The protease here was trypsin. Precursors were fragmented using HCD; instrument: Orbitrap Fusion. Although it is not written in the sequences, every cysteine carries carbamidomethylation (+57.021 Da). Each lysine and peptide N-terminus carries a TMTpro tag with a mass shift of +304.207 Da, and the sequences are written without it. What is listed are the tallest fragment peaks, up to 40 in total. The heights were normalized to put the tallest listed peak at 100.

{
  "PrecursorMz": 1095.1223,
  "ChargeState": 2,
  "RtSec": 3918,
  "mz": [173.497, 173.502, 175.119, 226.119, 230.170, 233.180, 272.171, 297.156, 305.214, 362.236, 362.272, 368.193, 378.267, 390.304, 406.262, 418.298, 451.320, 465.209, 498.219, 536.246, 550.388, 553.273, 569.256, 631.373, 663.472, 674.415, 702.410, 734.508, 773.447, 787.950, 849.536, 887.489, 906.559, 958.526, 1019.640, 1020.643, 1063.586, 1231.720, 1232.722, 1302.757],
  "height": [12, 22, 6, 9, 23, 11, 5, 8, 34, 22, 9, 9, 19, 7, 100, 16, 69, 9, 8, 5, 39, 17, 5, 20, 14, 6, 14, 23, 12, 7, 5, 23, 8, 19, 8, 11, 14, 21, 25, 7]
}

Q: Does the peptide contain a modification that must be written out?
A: None.

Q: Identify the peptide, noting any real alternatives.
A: TPQAANAPDLGDAIVK, firm, 99%

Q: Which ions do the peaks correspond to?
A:
- PQ internal, 226.119
- PQA internal, 297.156
- whole tag, 305.214
- PQAA internal, 368.193
- a1, 378.267
- b1, 406.262
- y1, 451.320
- PDLGD internal, 498.219
- y2, 550.388
- PQAANA internal, 553.273
- PDLGDA internal, 569.256
- b3, 631.373
- y3, 663.472
- a4, 674.415
- b4, 702.410
- y4, 734.508
- b5, 773.447
- y5, 849.536
- b6, 887.489
- y6, 906.559
- b7, 958.526
- y7, 1019.640
- y9, 1231.720
- y9 M+1, 1232.722
- y10, 1302.757